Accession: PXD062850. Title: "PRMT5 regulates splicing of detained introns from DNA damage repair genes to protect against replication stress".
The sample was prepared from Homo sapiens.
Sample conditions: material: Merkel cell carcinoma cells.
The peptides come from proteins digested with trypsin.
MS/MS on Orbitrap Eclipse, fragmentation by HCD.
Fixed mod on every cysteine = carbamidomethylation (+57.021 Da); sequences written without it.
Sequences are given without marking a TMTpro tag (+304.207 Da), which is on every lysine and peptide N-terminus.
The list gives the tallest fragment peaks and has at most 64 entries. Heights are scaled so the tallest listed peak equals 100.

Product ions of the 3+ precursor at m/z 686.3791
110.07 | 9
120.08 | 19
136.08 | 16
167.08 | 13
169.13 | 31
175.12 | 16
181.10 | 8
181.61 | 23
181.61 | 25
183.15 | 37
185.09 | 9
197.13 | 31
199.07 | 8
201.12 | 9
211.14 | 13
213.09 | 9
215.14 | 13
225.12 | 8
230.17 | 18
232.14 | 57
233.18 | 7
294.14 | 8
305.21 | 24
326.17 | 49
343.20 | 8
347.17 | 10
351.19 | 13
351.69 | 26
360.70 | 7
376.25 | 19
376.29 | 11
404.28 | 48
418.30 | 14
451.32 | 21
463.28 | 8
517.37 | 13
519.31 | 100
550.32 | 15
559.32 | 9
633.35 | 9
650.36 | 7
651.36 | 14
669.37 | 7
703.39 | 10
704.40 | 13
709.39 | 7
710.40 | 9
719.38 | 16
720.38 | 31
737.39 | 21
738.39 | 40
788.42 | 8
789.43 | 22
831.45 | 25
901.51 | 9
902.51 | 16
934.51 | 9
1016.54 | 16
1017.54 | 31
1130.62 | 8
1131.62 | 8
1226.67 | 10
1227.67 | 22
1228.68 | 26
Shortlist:
1. VDPSQPIDLTQLVN(deam)GR [99%]
Formula: C83[13C]7H150N22[15N]2O30 | Theoretical neutral mass: 2056.1125 Da | Protein's organism: Homo sapiens
Fragment annotation: 175.12 is y1 | 232.14 is y2 | 347.17 is y3 | 559.32 is y5 | 788.42 is y7 | 901.51 is y8 | 1016.54 is y9 | 1226.67 is y11 | 404.28 is b1 | 519.31 is b2 | 703.39 is b4 | 831.45 is b5 | 376.29 is a1 | 326.17 is int(PID) | 343.20 is int(LTQ) | 305.21 is whole tag